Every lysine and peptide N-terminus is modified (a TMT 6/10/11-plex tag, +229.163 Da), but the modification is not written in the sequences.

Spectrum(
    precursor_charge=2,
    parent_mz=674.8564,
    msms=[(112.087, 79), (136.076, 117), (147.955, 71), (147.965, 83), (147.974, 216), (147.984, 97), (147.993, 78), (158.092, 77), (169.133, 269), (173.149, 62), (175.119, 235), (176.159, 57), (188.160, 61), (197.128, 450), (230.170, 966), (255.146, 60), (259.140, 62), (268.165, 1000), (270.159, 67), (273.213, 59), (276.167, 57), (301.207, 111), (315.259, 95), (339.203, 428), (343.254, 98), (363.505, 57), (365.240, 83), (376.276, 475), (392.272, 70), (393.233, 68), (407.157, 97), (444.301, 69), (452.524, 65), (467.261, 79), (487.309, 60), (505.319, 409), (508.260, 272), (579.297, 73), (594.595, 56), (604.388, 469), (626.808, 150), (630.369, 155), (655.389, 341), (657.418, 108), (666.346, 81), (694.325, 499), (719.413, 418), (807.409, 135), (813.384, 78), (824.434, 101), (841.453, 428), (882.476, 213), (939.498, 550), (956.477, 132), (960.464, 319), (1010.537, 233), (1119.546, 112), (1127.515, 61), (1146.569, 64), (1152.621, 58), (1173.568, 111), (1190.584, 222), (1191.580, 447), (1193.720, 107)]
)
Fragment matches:
m/z 175.12: y(1)
m/z 276.17: y(2)
m/z 655.39: y(5)
m/z 841.45: y(7)
m/z 956.48: y(8)
m/z 393.23: b(1)
m/z 508.26: b(2)
m/z 579.30: b(3)
m/z 694.33: b(4)
m/z 807.41: b(5)
m/z 960.46: b(6)
m/z 158.09: y(1)-NH3
m/z 259.14: y(2)-NH3
m/z 824.43: y(7)-NH3
m/z 365.24: a(1)
m/z 666.35: precursor-NH3^2
m/z 112.09: immonium R-NH3
m/z 136.08: immonium Y
m/z 230.17: tag ion
Plausible peptides: {"YDADIH[Oxidation]ITR": "strong"}
Modifications: oxidation on H6
Calculated mass: 1347.6986 Da
Cleavages seen: 8 of 8
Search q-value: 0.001
Neutral mass: 1347.698 Da
Order not shown by the fragments: none

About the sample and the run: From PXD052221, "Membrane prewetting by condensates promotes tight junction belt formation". The origin of the sample is Canis lupus familiaris. Recorded for this sample: strain: MDCK-II. Digested with trypsin. Analysis was carried out on Orbitrap Fusion Lumos.